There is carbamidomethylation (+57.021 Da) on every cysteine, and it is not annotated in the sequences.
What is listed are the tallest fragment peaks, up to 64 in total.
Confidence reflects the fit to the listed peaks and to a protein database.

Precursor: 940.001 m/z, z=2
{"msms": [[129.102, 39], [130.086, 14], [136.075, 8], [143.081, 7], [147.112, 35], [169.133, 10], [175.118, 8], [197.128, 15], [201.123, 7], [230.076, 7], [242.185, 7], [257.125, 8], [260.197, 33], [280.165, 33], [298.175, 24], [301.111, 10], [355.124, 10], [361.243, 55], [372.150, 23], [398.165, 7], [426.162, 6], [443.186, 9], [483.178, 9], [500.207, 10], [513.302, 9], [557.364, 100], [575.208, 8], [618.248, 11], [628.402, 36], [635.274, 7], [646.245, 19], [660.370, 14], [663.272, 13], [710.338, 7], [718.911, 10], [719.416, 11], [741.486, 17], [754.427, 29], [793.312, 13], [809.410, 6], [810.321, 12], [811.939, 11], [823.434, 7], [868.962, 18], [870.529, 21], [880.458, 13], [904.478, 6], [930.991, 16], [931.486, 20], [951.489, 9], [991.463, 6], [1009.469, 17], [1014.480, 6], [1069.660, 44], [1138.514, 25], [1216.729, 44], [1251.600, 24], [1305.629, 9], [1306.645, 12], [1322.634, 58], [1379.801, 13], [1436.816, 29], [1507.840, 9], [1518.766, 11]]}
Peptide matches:
  AANDAGYFKAEIAPVTLK (99%)
Modifications: none; Molecular formula: C86H135N21O26; Monoisotopic mass: 1877.9887 Da; Bond coverage: 16 of 17; From protein: Uncharacterized protein (100115937, A0A7M7GG25); Position in protein: 194-211; Protein's organism: Nasonia vitripennis; Order taken from the database: K9-A10
Fragment assignments: {"y(1)-H2O": 129.102, "y(1)-NH3": 130.086, "Y immonium": 136.075, "b(2)": 143.081, "y(1)": 147.112, "int(PV-CO)": 169.133, "int(PV)": 197.128, "int(VT)": 201.123, "int(ND)": 230.076, "y(2)-H2O": 242.185, "b(3)": 257.125, "y(2)": 260.197, "int(PVT-H2O)": 280.165, "int(PVT)": 298.175, "int(AND)": 301.111, "b(4)-NH3": 355.124, "y(3)": 361.243, "b(4)": 372.150, "b(5)-NH3": 426.162, "b(5)": 443.186, "b(6)-NH3": 483.178, "b(6)": 500.207, "y(5)": 557.364, "y(6)": 628.402, "a(7)": 635.274, "b(7)-NH3": 646.245, "b(7)": 663.272, "b(14)^2+": 710.338, "y(13)^2+": 718.911, "y(13)^2+ isotope": 719.416, "y(7)": 741.486, "y(14)^2+": 754.427, "b(8)-NH3": 793.312, "y(15)^2+": 811.939, "y(16)^2+": 868.962, "y(8)": 870.529, "y(17)^2+": 904.478, "prec-H2O^2+": 930.991, "prec-NH3^2+": 931.486, "b(10)-H2O": 991.463, "b(10)": 1009.469, "y(10)": 1069.660, "b(11)": 1138.514, "y(11)": 1216.729, "b(12)": 1251.600, "b(13)": 1322.634, "y(12)": 1379.801, "y(13)": 1436.816, "y(14)": 1507.840, "b(15)": 1518.766}

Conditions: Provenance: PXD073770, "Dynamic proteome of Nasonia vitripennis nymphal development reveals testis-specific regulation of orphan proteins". The origin of the sample is Nasonia vitripennis. Protein digestion was performed with trypsin. Recorded on Q Exactive HF.